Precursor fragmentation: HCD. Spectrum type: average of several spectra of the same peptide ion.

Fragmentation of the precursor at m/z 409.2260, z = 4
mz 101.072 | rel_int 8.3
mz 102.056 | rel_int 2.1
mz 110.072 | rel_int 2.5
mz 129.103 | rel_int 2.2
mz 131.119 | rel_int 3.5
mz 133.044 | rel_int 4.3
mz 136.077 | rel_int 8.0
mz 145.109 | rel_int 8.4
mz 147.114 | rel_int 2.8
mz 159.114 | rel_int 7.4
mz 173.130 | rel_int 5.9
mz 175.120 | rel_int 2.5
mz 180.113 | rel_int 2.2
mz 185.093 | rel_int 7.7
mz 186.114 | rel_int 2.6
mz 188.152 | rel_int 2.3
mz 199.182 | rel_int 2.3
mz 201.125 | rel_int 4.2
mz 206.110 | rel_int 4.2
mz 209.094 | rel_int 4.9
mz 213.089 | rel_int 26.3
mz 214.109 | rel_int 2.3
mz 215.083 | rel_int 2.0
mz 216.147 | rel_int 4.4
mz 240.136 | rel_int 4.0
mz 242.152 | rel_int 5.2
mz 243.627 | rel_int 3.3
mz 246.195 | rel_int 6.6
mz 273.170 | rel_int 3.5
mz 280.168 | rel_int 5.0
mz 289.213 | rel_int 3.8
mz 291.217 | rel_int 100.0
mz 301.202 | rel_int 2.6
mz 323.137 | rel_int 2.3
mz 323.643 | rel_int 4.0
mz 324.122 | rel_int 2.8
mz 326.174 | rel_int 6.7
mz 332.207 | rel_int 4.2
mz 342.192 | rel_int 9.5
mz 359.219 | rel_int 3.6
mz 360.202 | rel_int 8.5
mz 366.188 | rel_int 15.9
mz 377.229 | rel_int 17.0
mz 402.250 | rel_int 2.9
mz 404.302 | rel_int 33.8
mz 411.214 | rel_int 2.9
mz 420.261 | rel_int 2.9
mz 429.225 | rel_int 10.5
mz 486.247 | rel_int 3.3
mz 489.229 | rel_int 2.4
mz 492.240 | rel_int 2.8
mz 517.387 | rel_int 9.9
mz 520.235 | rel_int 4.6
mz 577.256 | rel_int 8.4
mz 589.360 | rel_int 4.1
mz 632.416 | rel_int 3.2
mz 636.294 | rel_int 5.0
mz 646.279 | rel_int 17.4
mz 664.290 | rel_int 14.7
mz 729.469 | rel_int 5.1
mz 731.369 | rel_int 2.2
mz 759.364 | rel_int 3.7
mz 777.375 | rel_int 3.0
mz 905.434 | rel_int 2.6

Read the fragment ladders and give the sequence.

The 4+ precursor ion, m/z 409.2260, has neutral mass 1632.875 Da.

y series, C-terminal residue first, counted from water plus a proton (19.018):
y1 291.217: +272.199 = K(+144.10)
y2 404.302: +113.085 = L/I
y3 517.387: +113.085 = L/I
y4 632.416: +115.029 = D
y5 729.469: +97.053 = P
Mass difference, last y ion to MH+: 904.41 = residues not identified by this step

The b ladder begins at 1.007 (a proton) and is read from the N-terminus:
b1 216.147: +215.140 = A with the terminal +144.10
b2 273.170: +57.023 = G
b3 360.202: +87.032 = S
b? 520.235: +160.033 = a gap that fits C + G (order open)
b? 577.256: +57.021 = G
b? 664.290: +87.034 = S
b? 777.375: +113.085 = L/I
b? 905.434: +128.059 = Q

Partial sequence: (+144.10)-AGS{160.033}GSLQPDLLK(+144.10). Any L could be I.

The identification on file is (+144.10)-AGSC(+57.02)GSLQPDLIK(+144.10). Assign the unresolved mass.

C(+57.02) weighs 160.031, for the gap of 160.033.
Whole peptide: calculated 1632.875 Da, measured 1632.875.

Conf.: 0.99
Fragment assignments:
101.07,Imm-Q
133.04,Imm-C(cam)
145.11,whole tag
173.13,int. SL-CO
185.09,int. PD-CO
188.15,a1
201.13,int. SL
213.09,int. PD
216.15,b1
242.15,int. LQ
273.17,b2
291.22,y1
326.17,int. PDL
332.21,a3
342.19,b3-H2O
360.20,b3
404.30,y2
420.26,y6-H2O²⁺
492.24,a4
517.39,y3
520.24,b4
577.26,b5
632.42,y4
636.29,a6
646.28,b6-H2O
664.29,b6
729.47,y5
759.36,b7-H2O
777.38,b7
905.43,b8